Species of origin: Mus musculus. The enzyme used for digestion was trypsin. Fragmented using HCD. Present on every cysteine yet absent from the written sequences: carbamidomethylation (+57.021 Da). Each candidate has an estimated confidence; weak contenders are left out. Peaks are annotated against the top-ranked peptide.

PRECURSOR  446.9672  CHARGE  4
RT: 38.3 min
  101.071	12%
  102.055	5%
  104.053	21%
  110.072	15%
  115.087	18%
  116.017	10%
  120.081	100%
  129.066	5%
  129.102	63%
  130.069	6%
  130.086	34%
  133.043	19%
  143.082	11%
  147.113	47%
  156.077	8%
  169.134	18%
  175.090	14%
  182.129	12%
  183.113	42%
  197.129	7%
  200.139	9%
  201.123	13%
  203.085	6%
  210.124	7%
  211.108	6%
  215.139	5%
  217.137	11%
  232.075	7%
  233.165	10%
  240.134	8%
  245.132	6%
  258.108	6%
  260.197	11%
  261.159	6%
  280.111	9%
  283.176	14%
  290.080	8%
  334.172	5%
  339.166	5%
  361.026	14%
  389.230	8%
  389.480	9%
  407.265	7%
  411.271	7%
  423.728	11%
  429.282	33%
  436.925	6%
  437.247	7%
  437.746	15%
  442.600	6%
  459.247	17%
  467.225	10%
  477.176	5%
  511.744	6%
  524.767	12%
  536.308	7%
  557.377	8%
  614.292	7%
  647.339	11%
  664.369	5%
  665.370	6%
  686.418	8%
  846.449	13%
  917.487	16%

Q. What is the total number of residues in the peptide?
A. Residues: 16.

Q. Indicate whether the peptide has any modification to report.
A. No, none.

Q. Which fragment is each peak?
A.
- y1, 147.113
- y4, 429.282
- y5, 557.377
- y6, 686.418
- y7, 846.449
- y7²⁺, 423.728
- y8, 917.487
- y8²⁺, 459.247
- y9²⁺, 524.767
- b2, 143.082
- b5, 477.176
- y1-H2O, 129.102
- y1-NH3, 130.086
- y4-H2O, 411.271
- a2, 115.087
- internal MA-CO, 175.090
- internal MA, 203.085
- internal LM-CO, 217.137
- internal AC, 232.075
- internal FL-CO, 233.165
- internal LM, 245.132
- internal FL, 261.159
- internal KPG, 283.176
- internal CE, 290.080
- E immonium, 102.055
- M immonium, 104.053
- F immonium, 120.081
- C(cam) immonium, 133.043

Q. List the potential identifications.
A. AASSCFLMACEKPGKK, probability 0.99